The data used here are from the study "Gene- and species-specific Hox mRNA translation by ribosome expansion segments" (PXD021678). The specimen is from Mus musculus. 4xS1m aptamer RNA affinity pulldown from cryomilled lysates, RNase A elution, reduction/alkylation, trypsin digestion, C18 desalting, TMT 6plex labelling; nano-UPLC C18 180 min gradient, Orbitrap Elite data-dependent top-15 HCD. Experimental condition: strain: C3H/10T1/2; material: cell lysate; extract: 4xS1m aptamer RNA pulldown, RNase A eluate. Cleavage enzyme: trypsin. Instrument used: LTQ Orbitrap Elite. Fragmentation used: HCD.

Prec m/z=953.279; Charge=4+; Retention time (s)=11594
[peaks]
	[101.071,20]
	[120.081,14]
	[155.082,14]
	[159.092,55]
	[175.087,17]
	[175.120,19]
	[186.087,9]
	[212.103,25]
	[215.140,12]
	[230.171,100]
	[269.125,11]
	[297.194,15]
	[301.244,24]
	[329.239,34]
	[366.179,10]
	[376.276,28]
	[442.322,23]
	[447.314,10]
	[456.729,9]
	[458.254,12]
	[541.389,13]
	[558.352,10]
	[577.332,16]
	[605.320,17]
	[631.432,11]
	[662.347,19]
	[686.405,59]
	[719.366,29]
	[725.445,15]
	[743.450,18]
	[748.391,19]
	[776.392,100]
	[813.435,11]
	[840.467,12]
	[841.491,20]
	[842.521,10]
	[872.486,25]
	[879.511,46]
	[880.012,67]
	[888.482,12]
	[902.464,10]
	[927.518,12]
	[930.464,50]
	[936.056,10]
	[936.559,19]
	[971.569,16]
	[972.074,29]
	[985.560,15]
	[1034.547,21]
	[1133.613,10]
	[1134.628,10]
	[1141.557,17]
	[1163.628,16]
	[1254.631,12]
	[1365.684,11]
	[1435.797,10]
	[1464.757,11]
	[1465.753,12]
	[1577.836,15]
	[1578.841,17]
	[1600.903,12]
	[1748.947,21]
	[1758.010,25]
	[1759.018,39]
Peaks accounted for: {"y1": 376.276, "y2": 447.314, "y4": 631.432, "y14": 1758.010, "y14^2": 879.511, "y15^2": 936.056, "y16^2": 971.569, "b4": 458.254, "b5": 605.320, "b6": 662.347, "b7": 719.366, "b8": 776.392, "b10": 930.464, "b13": 1141.557, "b14": 1254.631, "b15-17": 1365.684, "a5": 577.332, "a8": 748.391, "a10": 902.464, "int GGP": 212.103, "int GGGP": 269.125, "int PGPGG": 366.179, "Imm-Q": 101.071, "Imm-F": 120.081, "tag ion": 230.171, "y14^2 13C": 880.012, "y15^2 13C": 936.559, "y16^2 13C": 972.074, "y14 13C": 1759.018}
Shortlist:
1. (+229.16)-GGGGFGGGPGPGGLQSGQTIALPAQGLIEFRDALAK(+229.16) (0.90)
Calculated monoisotopic mass: 3809.0630 Da; Backbone bonds with an ion: 14 of 35; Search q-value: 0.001; Precursor neutral mass: 3809.087 Da; Order not fixed by the main ion series: G1-G4, P9-G10, P11-G13, Q15-I20, P23-D32, A33-L34